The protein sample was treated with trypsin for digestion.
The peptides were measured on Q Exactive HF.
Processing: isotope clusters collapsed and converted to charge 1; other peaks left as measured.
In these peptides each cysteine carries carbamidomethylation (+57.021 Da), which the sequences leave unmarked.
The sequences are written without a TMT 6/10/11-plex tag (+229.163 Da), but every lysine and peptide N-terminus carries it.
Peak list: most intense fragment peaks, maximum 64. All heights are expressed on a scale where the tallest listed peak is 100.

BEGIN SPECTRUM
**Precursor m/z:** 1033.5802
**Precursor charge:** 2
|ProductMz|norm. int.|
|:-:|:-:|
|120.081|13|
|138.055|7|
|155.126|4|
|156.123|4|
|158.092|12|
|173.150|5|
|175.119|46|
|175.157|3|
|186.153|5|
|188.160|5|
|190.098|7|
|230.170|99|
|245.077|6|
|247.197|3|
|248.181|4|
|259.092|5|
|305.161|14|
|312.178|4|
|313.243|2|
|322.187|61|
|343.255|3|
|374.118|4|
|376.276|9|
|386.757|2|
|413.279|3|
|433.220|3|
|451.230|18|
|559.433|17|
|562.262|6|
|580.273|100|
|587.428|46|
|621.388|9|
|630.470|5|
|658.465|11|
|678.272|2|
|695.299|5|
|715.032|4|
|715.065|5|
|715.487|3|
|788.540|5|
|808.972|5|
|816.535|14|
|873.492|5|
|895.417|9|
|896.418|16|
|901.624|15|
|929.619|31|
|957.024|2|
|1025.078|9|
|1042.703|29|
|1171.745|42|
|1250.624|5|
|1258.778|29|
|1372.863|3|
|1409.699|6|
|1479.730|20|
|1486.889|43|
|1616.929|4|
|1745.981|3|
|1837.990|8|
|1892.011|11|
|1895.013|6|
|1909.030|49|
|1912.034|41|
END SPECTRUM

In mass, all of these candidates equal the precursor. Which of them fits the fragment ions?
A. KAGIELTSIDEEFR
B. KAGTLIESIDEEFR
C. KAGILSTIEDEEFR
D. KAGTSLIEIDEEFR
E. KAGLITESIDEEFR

KAGTLIESIDEEFR, labeled B. How many b and y ions match? 14 for A, 17 for B, 11 for C, 14 for D and 15 for E.

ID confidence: 99%
Assigned peaks: [(120.08, "immonium F"), (158.09, "y1-NH3"), (175.12, "y1"), (230.17, "intact tag"), (245.08, "internal DE"), (259.09, "internal EE"), (305.16, "y2-NH3"), (322.19, "y2"), (374.12, "internal DEE"), (433.22, "y3-H2O"), (451.23, "y3"), (559.43, "a1"), (562.26, "y4-H2O"), (580.27, "y4"), (587.43, "b1"), (630.47, "a2"), (658.47, "b2"), (678.27, "y5-NH3"), (695.30, "y5"), (715.49, "b3"), (788.54, "a4"), (816.54, "b4"), (895.42, "y7"), (901.62, "a5"), (929.62, "b5"), (1042.70, "b6"), (1171.75, "b7"), (1250.62, "y10"), (1258.78, "b8"), (1479.73, "y13"), (1486.89, "b10")]